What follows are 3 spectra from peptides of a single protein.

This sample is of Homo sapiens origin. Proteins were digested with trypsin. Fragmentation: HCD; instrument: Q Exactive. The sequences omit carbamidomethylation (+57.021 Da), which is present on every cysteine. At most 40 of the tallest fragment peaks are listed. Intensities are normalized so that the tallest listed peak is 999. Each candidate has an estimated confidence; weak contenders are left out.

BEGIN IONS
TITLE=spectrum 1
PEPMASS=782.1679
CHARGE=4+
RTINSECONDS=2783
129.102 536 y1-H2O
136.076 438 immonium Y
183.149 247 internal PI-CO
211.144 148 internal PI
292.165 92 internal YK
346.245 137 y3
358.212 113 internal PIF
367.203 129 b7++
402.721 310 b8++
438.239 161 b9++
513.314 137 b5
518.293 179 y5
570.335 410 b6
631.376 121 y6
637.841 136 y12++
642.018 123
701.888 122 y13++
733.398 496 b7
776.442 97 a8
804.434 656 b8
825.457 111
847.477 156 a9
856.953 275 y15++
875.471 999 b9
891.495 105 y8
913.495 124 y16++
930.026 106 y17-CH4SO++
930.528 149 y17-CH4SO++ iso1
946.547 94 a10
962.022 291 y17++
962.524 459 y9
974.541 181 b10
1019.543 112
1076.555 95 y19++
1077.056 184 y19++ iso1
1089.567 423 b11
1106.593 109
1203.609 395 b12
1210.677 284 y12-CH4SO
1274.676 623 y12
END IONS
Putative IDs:
#1 RSLGVGYAAVDNPIFYKPNTAM[Oxidation]LLGDAKK [0.99]

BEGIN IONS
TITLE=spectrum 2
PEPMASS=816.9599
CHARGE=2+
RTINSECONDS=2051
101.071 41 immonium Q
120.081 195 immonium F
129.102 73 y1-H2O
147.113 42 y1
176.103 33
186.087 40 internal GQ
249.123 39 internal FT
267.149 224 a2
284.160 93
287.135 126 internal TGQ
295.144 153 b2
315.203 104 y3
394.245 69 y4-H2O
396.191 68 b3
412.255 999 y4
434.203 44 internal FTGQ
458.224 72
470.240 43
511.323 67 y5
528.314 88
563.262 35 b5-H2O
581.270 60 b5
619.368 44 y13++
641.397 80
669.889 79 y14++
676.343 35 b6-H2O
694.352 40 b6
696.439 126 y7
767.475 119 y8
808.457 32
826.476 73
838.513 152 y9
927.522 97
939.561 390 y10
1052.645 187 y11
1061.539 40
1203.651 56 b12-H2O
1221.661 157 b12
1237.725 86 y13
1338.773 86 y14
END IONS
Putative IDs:
#1 FFTGQITAAGKVPPAK [0.99]

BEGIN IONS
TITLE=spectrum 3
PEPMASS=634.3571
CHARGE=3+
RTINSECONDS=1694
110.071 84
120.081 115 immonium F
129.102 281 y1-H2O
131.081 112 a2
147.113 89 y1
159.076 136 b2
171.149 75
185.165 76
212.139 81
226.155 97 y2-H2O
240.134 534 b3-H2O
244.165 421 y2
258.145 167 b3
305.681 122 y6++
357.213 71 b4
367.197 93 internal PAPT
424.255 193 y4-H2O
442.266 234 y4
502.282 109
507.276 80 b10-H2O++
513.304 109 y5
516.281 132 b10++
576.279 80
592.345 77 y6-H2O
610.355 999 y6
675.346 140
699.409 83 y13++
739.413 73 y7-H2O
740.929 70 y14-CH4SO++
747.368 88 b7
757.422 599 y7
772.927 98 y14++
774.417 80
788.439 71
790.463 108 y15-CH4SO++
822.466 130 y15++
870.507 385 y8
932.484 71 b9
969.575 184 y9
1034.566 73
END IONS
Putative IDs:
#1 GTVVM[Oxidation]KDGKVIFPAPTPK [0.99]

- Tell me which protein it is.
  NAD(P) transhydrogenase, mitochondrial (NNT, Q13423).

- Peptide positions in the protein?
  FFTGQITAAGKVPPAK (214-229), GTVVMKDGKVIFPAPTPK (425-442), RSLGVGYAAVDNPIFYKPNTAMLLGDAKK (1043-1071).

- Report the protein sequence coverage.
  63 of its 1086 residues (6%).